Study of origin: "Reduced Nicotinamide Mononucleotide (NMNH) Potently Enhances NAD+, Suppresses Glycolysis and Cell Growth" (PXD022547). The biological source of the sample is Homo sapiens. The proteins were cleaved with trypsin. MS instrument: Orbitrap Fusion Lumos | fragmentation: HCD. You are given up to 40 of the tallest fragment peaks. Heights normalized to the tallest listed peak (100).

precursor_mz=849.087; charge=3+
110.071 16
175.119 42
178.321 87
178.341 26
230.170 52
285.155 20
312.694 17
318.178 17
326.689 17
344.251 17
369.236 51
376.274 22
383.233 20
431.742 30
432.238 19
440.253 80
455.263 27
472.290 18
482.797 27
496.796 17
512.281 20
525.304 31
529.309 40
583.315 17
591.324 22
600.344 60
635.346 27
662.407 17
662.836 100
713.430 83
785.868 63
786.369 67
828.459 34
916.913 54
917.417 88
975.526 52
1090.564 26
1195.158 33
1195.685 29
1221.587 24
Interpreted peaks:
175.12: y1
472.29: y4
529.31: y5
600.34: y6
713.43: y7
828.46: y8
975.53: y9
1090.56: y10
1221.59: y11
326.69: b3(2+)
383.23: b4(2+)
440.25: b5(2+)
496.80: b6(2+)
525.30: b7(2+)
662.84: b9(2+)
785.87: b11(2+)
916.91: b13(2+)
455.26: y4-17
512.28: y5-17
583.32: y6-17
635.35: b3-17
318.18: b3-17(2+)
431.74: b5-17(2+)
285.16: int(NLG)
110.07: imm H
230.17: cleaved tag
786.37: b11(2+)+i
917.42: b13(2+)+i
Best match: (tmt)-REHINLGC(cam)DMDFDIAGPSIR
Match probability: 0.99
Modified residues: a TMT 6/10/11-plex tag on the N-terminus and carbamidomethylation on C8
Elemental formula: C105[13C]4H174N31[15N]O34S2
Intensity explained: 76%
Taxon: Homo sapiens
Observed mass: 2544.239 Da